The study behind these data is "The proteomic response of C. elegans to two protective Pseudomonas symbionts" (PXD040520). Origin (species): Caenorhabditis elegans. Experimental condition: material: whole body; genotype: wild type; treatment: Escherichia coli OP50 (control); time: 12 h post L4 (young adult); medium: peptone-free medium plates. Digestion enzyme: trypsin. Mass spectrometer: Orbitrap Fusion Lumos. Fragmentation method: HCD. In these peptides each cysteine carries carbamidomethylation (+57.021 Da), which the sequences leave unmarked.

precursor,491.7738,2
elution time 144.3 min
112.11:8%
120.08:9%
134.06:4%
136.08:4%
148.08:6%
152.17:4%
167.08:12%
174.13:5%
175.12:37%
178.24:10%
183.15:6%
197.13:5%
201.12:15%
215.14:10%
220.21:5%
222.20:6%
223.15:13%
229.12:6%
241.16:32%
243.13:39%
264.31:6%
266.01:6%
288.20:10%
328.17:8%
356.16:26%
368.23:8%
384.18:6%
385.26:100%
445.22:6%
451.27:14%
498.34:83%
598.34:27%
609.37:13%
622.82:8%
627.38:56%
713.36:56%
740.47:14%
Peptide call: (pyro)-QMLELPLR
ID confidence: 99%
Modified residues: cyclisation to pyroglutamate on the N-terminus; Formula: C44H75N11O12S; Theoretical neutral mass: 981.5317 Da; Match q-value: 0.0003; Protein: Vitellogenin-2 (vit-2, P05690); Neutral mass: 981.533 Da; Order not shown by the fragments: Q1-M2
Fragment ions:
ion	m/z
y1	175.12
internal LE-CO	215.14
internal LE	243.13
y2	288.20
a3	328.17
b3	356.16
y3-NH3	368.23
y3	385.26
y4	498.34
y5-H2O	609.37
y5	627.38
y6	740.47